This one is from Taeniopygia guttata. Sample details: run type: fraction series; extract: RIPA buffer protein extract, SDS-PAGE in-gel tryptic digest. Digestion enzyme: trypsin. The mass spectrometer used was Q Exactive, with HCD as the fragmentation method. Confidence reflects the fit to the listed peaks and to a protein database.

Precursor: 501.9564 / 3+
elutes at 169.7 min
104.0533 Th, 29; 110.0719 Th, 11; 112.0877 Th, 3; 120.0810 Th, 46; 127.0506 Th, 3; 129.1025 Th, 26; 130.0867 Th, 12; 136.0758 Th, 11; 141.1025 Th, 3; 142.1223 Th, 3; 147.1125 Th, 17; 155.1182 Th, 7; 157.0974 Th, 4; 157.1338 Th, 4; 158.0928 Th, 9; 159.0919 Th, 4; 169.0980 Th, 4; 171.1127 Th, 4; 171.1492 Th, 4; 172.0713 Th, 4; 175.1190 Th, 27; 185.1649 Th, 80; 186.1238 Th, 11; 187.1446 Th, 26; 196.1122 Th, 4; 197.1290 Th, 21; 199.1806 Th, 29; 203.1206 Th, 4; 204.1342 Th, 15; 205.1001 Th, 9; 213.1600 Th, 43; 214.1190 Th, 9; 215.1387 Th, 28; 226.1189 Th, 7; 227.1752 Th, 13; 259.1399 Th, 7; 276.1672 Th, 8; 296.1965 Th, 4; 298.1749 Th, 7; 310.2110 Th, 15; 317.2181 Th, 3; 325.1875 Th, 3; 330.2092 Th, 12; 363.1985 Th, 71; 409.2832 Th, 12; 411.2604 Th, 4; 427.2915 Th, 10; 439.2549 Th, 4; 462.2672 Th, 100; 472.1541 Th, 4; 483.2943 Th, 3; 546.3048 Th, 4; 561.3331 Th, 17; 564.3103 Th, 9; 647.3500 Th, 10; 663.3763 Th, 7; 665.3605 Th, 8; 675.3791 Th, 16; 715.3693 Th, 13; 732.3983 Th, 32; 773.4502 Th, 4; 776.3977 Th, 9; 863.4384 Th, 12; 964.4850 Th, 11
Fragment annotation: y1+ (175.1190); y2+ (276.1672); y3+ (363.1985); y4+ (462.2672); y5+ (561.3331); y6+ (675.3791); y7+ (732.3983); y8+ (863.4384); y9+ (964.4850); b2+ (213.1600); b4+ (427.2915); y1-NH3+ (158.0928); y2-NH3+ (259.1399); y7-NH3+ (715.3693); b4-H2O+ (409.2832); a2+ (185.1649); int(GN) (172.0713); int(NV-CO) (186.1238); int(LT-CO) (187.1446); int(LT-H2O) (197.1290); int(NV) (214.1190); int(LT) (215.1387); imm M (104.0533); imm R-NH3 (112.0877)
Top candidate: LVLTLTMGNVVSTR (prob. 0.99)
Molecular formula: C65H118N18O20S
Precursor mass error: -1.1 ppm
Bond coverage: 11 of 13
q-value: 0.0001
Order not shown by the fragments: L1-V2, L3-T4